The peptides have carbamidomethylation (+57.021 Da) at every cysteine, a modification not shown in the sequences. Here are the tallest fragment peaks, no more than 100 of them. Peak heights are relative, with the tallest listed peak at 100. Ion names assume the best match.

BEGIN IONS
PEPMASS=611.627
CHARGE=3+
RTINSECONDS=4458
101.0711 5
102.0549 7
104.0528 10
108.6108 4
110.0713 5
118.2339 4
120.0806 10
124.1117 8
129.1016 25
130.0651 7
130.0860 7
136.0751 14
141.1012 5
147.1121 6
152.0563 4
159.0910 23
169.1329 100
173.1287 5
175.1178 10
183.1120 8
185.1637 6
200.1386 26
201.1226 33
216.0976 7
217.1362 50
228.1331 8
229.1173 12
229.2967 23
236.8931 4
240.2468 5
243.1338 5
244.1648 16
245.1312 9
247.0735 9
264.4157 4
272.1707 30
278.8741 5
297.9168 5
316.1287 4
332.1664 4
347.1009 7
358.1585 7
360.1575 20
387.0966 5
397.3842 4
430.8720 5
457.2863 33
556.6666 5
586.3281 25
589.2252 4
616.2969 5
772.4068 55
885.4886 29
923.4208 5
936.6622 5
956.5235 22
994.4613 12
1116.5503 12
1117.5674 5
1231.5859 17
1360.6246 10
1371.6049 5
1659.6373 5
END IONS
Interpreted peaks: 175.1178 -> y1 +R, 272.1707 -> y2 +P, 457.2863 -> y4 +GK, 586.3281 -> y5 +E, 772.4068 -> y6 +W, 885.4886 -> y7 +L, 956.5235 -> y8 +A, 1116.5503 -> y9 +C, 1231.5859 -> y10 +D, 616.2969 -> y10(2+), 1360.6246 -> y11 +E, 245.1312 -> b2 +LM, 360.1575 -> b3 +D, 217.1362 -> a2, 332.1664 -> a3, 201.1226 -> internal DL-CO, 229.1173 -> internal DL, 243.1338 -> internal LE, 247.0735 -> internal MD, 316.1287 -> internal WE, 347.1009 -> internal DCA, 358.1585 -> internal DLE, 102.0549 -> Imm-E, 104.0528 -> Imm-M, 159.0910 -> Imm-W
Candidate: LMDLEDCALWEGKPR
Conf.: very strong, 99%
Could also be: -
PTMs: only the fixed ones; Monoisotopic mass: 1831.8597 Da; Intensity explained: 54%; Bond coverage: 12 of 14; Protein match: MAX gene-associated protein (MGA, Q8IWI9); Taxon: Homo sapiens; Precursor neutral mass: 1831.859 Da; Order not fixed by the main ion series: L1-M2, G12-K13

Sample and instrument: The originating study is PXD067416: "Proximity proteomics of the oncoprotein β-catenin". Organism of origin: Homo sapiens. Transfected 293T cells were labelled with biotin, lysed in RIPA buffer, and biotinylated proteins were captured on streptavidin beads and digested on-bead with trypsin. Peptides were run on nano-LC C18 (60 min) with Orbitrap Velos Pro data-dependent CID. Experimental condition: strain: HEK293T; material: cells, streptavidin pull-down of biotinylated proteins; treatment: biotin; dose: 500 µM biotin; time: 0.5 h biotin labelling; medium: DMEM with 10% fetal bovine serum. enzyme=trypsin. These are HCD spectra acquired on LTQ Orbitrap Velos.